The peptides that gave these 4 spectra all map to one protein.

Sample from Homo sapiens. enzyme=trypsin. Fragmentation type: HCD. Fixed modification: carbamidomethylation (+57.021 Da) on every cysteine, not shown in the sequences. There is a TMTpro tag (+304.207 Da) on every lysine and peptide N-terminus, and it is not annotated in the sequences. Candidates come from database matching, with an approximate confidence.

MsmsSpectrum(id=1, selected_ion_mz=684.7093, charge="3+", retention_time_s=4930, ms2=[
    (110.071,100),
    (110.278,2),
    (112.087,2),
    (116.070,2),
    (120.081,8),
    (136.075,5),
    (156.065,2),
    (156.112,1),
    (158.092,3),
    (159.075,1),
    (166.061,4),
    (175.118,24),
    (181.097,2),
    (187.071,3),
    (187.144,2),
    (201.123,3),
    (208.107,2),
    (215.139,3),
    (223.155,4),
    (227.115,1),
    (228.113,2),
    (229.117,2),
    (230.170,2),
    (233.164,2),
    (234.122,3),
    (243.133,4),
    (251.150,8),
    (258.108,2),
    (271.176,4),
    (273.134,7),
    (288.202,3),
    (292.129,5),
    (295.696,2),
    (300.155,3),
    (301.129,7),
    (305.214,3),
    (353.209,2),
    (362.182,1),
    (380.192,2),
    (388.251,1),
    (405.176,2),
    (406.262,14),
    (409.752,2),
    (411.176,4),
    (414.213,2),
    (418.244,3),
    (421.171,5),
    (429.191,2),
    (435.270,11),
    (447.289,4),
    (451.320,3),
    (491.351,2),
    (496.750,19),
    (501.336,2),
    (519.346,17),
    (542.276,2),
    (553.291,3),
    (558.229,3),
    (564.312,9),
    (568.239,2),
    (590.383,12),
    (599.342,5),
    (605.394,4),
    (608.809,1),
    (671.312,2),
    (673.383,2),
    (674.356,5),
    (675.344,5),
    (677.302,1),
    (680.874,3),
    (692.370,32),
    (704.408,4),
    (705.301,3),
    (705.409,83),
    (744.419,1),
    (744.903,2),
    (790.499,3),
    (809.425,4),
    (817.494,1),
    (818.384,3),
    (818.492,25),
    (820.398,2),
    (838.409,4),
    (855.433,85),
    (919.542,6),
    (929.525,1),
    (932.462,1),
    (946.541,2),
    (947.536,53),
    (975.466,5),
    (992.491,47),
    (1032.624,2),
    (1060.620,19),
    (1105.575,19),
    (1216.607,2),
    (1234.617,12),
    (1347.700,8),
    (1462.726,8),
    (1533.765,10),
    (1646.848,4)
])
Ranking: {"TIADLELHYQEFIR": "99%"}
Peak labels: 110.071 Imm-H, 112.087 Imm-R-NH3, 120.081 Imm-F, 136.075 Imm-Y, 158.092 y(1)-NH3, 159.075 int(AD-CO), 175.118 y(1), 187.071 int(AD), 201.123 int(DL-CO), 215.139 int(LE-CO), 223.155 int(LH-CO), 229.117 int(DL), 243.133 int(LE), 251.150 int(LH), 258.108 int(QE), 271.176 y(2)-NH3, 273.134 int(HY-CO), 288.202 y(2), 292.129 int(YQ), 300.155 int(IAD), 301.129 int(HY), 305.214 tag ion, 362.182 int(ELH-H2O), 380.192 int(ELH), 405.176 int(QEF), 406.262 b(1), 414.213 int(LHY), 418.244 y(3)-NH3, 421.171 int(YQE), 435.270 y(3), 491.351 a(2), 496.750 y(7)²⁺, 501.336 b(2)-H2O, 519.346 b(2), 553.291 y(8)²⁺, 558.229 int(HYQE), 564.312 y(4), 568.239 int(YQEF), 590.383 b(3), 599.342 b(8)²⁺, 608.809 y(9)-H2O²⁺, 674.356 y(10)²⁺, 675.344 y(5)-NH3, 680.874 b(9)²⁺, 692.370 y(5), 705.409 b(4), 744.903 b(10)²⁺, 790.499 a(5), 809.425 b(11)²⁺, 818.492 b(5), 838.409 y(6)-NH3, 855.433 y(6), 919.542 a(6), 929.525 b(6)-H2O, 947.536 b(6), 975.466 y(7)-NH3, 992.491 y(7), 1032.624 a(7), 1060.620 b(7), 1105.575 y(8), 1216.607 y(9)-H2O, 1234.617 y(9), 1347.700 y(10), 1462.726 y(11), 1533.765 y(12), 1646.848 y(13)

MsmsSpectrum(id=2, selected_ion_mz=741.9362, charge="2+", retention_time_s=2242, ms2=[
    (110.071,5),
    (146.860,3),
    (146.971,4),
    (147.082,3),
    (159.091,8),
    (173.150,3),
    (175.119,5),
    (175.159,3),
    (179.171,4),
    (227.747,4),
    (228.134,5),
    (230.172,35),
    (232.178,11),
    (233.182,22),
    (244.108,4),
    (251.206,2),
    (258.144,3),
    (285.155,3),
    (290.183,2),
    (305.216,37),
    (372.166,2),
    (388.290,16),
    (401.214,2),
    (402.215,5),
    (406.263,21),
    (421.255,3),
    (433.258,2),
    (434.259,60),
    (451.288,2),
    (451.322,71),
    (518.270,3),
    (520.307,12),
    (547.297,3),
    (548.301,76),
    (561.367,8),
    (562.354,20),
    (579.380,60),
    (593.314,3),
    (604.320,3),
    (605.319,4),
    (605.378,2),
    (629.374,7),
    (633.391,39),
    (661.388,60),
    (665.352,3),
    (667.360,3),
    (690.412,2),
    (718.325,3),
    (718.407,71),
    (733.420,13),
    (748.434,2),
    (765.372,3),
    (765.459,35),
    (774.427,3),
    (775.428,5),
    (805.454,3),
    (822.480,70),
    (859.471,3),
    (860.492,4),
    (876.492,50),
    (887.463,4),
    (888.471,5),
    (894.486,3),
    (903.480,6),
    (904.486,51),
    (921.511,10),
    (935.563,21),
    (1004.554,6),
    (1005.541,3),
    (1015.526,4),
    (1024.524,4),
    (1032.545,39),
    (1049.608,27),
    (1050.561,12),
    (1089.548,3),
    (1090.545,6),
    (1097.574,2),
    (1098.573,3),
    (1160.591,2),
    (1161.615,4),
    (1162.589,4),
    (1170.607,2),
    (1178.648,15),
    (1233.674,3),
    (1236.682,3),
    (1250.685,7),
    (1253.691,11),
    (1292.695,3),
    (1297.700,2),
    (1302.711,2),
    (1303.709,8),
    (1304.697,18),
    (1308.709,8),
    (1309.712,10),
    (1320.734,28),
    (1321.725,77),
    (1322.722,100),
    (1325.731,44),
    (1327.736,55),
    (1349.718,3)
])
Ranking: {"ENLGWQK": "90%"}
Peak labels: 159.091 Imm-W, 228.134 int(NL), 244.108 int(GW), 285.155 int(NLG), 305.216 tag ion, 372.166 int(GWQ), 406.263 a(1), 434.259 b(1), 451.322 y(1), 520.307 a(2), 548.301 b(2), 561.367 y(2)-H2O, 562.354 y(2)-NH3, 579.380 y(2), 633.391 a(3), 661.388 b(3), 690.412 a(4), 718.407 b(4), 733.420 p-NH3²⁺, 748.434 y(3)-NH3, 765.459 y(3), 805.454 y(4)-NH3, 822.480 y(4), 876.492 a(5), 887.463 b(5)-NH3, 888.471 b(5)-NH3 iso1, 904.486 b(5), 935.563 y(5), 1004.554 a(6), 1015.526 b(6)-NH3, 1032.545 b(6), 1049.608 y(6)

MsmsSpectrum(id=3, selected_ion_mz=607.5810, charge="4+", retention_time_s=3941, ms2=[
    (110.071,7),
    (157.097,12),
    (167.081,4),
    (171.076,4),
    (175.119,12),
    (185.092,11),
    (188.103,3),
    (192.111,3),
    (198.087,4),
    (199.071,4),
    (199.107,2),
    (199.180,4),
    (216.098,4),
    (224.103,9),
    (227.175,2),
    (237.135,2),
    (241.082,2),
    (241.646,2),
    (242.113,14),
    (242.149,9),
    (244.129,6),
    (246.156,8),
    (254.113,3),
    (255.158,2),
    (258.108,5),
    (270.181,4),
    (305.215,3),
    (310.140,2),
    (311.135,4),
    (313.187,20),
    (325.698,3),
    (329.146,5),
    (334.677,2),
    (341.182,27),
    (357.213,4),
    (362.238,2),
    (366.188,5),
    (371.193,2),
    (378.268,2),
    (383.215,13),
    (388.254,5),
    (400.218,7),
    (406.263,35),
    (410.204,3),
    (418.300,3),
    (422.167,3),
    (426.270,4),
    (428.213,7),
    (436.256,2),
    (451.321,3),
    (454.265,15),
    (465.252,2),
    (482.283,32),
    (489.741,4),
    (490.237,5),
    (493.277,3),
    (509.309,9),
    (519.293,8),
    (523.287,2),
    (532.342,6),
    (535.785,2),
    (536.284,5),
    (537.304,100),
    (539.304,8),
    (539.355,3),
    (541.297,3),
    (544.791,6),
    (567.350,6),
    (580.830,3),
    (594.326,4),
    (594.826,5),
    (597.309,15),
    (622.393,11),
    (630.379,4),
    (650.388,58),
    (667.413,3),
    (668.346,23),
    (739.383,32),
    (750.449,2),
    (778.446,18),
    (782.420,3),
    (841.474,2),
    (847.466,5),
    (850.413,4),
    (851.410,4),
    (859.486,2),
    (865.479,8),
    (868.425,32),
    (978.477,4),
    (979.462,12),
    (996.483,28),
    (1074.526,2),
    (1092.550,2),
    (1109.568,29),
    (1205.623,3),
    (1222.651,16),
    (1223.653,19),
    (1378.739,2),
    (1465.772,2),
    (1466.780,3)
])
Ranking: {"TMIQSPSGVILQEAADVHAR": "99%"}
Peak labels: 110.071 Imm-H, 157.097 int(GV), 167.081 int(SP-H2O), 175.119 y(1), 185.092 int(SP), 188.103 int(QS-CO), 192.111 y(3)²⁺, 198.087 int(QS-H2O), 199.180 int(IL-CO), 216.098 int(QS), 224.103 int(PSG-H2O), 227.175 int(IL), 237.135 int(VH), 241.646 y(4)²⁺, 242.113 int(PSG), 242.149 int(IQ), 244.129 int(SGV), 246.156 y(2), 258.108 int(QE), 270.181 int(GVI), 305.215 tag ion, 311.135 int(QEA-H2O), 329.146 int(QEA), 334.677 y(6)²⁺, 341.182 int(PSGV), 357.213 int(SGVI), 366.188 y(3)-NH3, 371.193 int(LQE), 378.268 a(1), 383.215 y(3), 406.263 b(1), 454.265 int(PSGVI), 465.252 y(4)-NH3, 482.283 y(4), 489.741 y(9)-H2O²⁺, 490.237 y(9)-NH3²⁺, 509.309 a(2), 519.293 b(2)-H2O, 537.304 b(2), 567.350 int(PSGVIL), 597.309 y(5), 622.393 a(3), 650.388 b(3), 668.346 y(6), 739.383 y(7), 750.449 a(4), 778.446 b(4), 847.466 b(5)-H2O, 850.413 y(8)-H2O, 851.410 y(8)-H2O iso1, 865.479 b(5), 868.425 y(8), 978.477 y(9)-H2O, 979.462 y(9)-NH3, 996.483 y(9), 1092.550 y(10)-NH3, 1109.568 y(10), 1205.623 y(11)-NH3, 1222.651 y(11), 1223.653 y(11) iso1, 1378.739 y(13), 1465.772 y(14), 1466.780 y(14) iso1

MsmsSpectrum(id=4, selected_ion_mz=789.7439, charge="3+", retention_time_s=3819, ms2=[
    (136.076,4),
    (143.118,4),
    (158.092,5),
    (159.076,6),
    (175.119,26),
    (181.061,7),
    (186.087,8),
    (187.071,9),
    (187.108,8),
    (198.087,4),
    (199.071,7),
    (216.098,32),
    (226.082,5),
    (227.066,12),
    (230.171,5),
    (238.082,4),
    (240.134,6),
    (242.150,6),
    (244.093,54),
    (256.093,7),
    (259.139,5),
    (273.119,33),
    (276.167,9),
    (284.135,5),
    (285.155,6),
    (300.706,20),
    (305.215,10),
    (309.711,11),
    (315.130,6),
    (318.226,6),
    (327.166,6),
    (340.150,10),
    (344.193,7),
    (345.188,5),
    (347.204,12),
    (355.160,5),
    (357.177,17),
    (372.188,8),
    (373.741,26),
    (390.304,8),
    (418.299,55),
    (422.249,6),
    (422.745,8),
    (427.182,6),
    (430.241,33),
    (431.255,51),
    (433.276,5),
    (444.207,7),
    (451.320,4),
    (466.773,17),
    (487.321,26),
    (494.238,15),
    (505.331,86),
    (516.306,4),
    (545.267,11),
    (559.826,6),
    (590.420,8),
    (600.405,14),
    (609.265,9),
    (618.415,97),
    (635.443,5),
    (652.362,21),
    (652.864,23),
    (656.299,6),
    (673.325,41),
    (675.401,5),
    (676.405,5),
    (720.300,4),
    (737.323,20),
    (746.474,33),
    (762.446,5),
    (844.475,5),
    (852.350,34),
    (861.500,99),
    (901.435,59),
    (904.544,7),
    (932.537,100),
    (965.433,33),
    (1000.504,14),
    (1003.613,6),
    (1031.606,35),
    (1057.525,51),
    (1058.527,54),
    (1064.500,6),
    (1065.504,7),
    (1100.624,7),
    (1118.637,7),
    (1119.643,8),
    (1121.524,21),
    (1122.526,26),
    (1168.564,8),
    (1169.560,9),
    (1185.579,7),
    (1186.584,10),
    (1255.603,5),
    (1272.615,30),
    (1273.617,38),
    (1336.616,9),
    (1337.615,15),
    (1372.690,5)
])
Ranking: {"LSLQDAVSQGVIDQDM[Oxidation]ATR": "99%"}
Peak labels: 158.092 y(1)-NH3, 159.076 int(DA-CO), 175.119 y(1), 186.087 int(QG), 187.071 int(DA), 187.108 int(VS), 198.087 int(SQ-H2O), 216.098 int(SQ), 242.150 int(LQ), 244.093 int(QD), 259.139 y(2)-NH3, 273.119 int(SQG), 276.167 y(2), 285.155 int(QGV), 305.215 tag ion, 315.130 int(QDA), 347.204 y(3), 357.177 int(LQD), 372.188 int(VSQG), 390.304 a(1), 418.299 b(1), 430.241 y(4)-CH4SO, 444.207 int(SLQD), 487.321 b(2)-H2O, 494.238 y(4), 505.331 b(2), 545.267 y(5)-CH4SO, 590.420 a(3), 600.405 b(3)-H2O, 609.265 y(5), 618.415 b(3), 673.325 y(6)-CH4SO, 720.300 y(6)-NH3, 737.323 y(6), 746.474 b(4), 844.475 b(5)-NH3, 852.350 y(7), 861.500 b(5), 901.435 y(8)-CH4SO, 904.544 a(6), 932.537 b(6), 965.433 y(8), 1000.504 y(9)-CH4SO, 1003.613 a(7), 1031.606 b(7), 1057.525 y(10)-CH4SO, 1058.527 y(10)-CH4SO iso1, 1064.500 y(9), 1065.504 y(9) iso1, 1100.624 b(8)-H2O, 1118.637 b(8), 1119.643 b(8) iso1, 1121.524 y(10), 1122.526 y(10) iso1, 1185.579 y(11)-CH4SO, 1186.584 y(11)-CH4SO iso1, 1272.615 y(12)-CH4SO, 1273.617 y(12)-CH4SO iso1, 1336.616 y(12)

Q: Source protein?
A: Desmoplakin (DSP, P15924).